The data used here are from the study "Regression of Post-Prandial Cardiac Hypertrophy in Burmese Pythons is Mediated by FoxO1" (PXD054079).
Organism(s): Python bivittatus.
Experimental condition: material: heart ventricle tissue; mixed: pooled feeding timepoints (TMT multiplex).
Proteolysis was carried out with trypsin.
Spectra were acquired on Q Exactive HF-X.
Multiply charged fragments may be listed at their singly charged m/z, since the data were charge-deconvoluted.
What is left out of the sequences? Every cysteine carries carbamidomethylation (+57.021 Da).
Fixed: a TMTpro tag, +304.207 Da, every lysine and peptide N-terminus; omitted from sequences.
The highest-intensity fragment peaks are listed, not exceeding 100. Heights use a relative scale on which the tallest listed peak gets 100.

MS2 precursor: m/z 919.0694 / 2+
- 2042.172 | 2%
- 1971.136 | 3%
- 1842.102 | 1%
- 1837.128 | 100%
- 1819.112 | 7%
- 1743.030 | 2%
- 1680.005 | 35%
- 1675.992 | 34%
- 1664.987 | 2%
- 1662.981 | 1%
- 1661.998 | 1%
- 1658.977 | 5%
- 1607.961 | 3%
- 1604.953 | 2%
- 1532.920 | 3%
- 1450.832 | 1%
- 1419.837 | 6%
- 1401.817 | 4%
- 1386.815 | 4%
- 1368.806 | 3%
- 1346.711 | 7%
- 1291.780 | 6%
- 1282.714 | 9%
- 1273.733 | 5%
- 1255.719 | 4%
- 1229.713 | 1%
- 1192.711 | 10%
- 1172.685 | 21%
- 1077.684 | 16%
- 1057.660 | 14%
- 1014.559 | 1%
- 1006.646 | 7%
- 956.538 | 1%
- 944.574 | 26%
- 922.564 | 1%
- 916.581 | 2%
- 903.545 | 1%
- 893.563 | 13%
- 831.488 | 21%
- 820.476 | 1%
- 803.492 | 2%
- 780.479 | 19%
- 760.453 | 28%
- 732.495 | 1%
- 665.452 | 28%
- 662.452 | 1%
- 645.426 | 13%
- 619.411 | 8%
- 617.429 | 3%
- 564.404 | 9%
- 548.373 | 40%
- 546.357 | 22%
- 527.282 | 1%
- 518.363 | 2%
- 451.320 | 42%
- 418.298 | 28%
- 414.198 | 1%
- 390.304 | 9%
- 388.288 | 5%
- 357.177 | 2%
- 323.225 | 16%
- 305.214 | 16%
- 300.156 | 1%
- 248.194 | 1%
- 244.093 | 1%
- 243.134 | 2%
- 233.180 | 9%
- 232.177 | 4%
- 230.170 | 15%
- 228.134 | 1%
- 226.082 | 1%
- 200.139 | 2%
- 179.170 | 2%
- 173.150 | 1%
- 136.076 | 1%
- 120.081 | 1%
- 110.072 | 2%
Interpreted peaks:
y1+: 451.320
y2+: 564.404
y3+: 665.452
y4+: 780.479
y5+: 893.563
y6+: 1006.646
y7+: 1077.684
y8+: 1192.711
y9+: 1291.780
y10+: 1419.837
b1+: 418.298
b2+: 546.357
b3+: 645.426
b4+: 760.453
b5+: 831.488
b6+: 944.574
b7+: 1057.660
b8+: 1172.685
b9+: 1273.733
b10+: 1386.815
y10-H2O+: 1401.817
b9-H2O+: 1255.719
b10-H2O+: 1368.806
a1+: 390.304
a2+: 518.363
a3+: 617.429
a5+: 803.492
a6+: 916.581
precursor+: 1837.128
internal QV-CO: 200.139
internal QV: 228.134
internal DAL: 300.156
internal QVDA: 414.198
cleaved tag: 305.214
Leading candidate: LQVDALIDTLK
Conf.: 0.99
Next best: none in contention
Mods: only the fixed ones
Monoisotopic mass: 1836.1217 Da
Precursor mass error: +1.4 ppm
Intensity explained: 67%
Bonds covered: 10 of 10
Observed mass: 1836.124 Da
Order not fixed by the main ion series: none